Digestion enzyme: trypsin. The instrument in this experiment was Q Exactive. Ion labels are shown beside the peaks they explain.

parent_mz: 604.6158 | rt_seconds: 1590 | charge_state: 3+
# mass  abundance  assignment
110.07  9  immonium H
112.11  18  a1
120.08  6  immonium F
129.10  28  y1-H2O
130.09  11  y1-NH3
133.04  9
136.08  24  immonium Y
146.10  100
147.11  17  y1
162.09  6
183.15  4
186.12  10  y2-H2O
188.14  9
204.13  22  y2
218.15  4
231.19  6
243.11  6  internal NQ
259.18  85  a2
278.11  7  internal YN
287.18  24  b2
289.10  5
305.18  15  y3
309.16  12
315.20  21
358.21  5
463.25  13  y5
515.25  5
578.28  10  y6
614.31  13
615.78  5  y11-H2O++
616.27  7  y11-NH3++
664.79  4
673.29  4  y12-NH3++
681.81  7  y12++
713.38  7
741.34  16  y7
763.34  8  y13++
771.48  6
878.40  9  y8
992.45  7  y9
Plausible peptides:
#1 [Delta:H(2)C(2)]-IFYNQQNHYDGTTGK (confidence 0.85)
Bond coverage: 10 of 14
Precursor neutral mass: 1810.826 Da